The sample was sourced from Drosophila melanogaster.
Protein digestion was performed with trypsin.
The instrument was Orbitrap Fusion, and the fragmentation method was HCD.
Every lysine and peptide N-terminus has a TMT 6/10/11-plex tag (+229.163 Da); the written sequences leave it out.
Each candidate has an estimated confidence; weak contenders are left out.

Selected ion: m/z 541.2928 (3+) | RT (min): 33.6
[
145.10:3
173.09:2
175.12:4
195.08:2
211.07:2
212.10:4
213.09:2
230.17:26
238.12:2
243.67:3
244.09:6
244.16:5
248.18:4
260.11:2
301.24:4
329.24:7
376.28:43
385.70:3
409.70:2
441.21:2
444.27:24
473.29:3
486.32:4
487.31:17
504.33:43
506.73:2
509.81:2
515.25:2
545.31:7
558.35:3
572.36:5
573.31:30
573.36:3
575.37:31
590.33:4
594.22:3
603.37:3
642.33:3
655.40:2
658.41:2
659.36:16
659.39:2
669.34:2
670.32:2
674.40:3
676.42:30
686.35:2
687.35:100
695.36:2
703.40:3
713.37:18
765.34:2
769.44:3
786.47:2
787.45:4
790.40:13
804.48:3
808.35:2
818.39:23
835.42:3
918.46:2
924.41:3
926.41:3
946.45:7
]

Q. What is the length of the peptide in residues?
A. It has 10 residues.

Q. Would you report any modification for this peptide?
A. No modification to report.

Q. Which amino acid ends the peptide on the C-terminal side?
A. Lysine (K)

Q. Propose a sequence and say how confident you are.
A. VDENMQTAQK
Estimated confidence: firm, 99%

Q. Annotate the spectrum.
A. 376.28 y1, 504.33 y2, 575.37 y3, 676.42 y4, 804.48 y5, 329.24 b1, 444.27 b2, 573.31 b3, 687.35 b4, 818.39 b5, 946.45 b6, 486.32 y2-18, 487.31 y2-17, 244.16 y2-17(2+), 558.35 y3-17, 658.41 y4-18, 659.39 y4-17, 786.47 y5-18, 787.45 y5-17, 669.34 b4-18, 670.32 b4-17, 301.24 a1, 545.31 a3, 659.36 a4, 790.40 a5, 918.46 a6, 145.10 internal TA-28, 173.09 internal TA, 244.09 internal EN, 260.11 internal MQ, 230.17 intact tag

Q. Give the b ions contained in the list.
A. b1, b2, b3, b4, b5 and b6.

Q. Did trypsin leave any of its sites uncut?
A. No missed cleavages.